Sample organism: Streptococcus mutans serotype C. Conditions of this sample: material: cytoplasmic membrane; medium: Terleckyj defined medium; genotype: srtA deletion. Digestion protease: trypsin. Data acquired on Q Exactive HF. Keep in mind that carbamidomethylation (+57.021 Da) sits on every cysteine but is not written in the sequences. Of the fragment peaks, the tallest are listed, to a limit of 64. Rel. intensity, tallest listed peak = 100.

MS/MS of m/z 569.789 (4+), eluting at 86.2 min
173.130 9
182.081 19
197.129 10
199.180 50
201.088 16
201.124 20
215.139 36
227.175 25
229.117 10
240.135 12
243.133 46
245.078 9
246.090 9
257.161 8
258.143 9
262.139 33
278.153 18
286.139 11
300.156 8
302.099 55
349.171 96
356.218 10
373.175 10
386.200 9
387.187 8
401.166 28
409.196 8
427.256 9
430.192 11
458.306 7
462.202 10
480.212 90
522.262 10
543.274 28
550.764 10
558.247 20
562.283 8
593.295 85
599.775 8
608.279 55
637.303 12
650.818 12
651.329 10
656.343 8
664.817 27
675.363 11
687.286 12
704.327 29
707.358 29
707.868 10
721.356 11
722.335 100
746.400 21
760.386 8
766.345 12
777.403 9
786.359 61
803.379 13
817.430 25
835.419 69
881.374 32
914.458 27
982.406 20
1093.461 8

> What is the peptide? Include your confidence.
KQEGDEVKEGDILLEIMSDK
Match probability: 99%
Other contenders: none

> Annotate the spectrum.
201.12 internal EV-CO, 215.14 internal LE-CO, 229.12 internal EV, 240.14 b2-NH3, 243.13 internal LE, 245.08 internal DE, 257.16 b2, 258.14 internal KE, 262.14 y2, 286.14 internal GDI, 302.10 internal EGD, 349.17 y3, 386.20 b3, 401.17 internal GDEV, 430.19 internal KEGD, 462.20 y4-H2O, 480.21 y4, 522.26 b9(2+), 550.76 b10(2+), 558.25 b5, 593.30 y5, 608.28 b11(2+), 664.82 b12(2+), 687.29 b6, 704.33 y6-H2O, 721.36 b13(2+), 722.34 y6, 786.36 b7, 835.42 y7, 914.46 b8
Likely also present: LIEAVAETDEDLMMK, charge 3, m/z 569.95; its peaks: 227.18 b2, 278.15 y2, 356.22 b3, 409.20 y3, 427.26 b4, 637.30 y5, 766.35 y6, 881.37 y7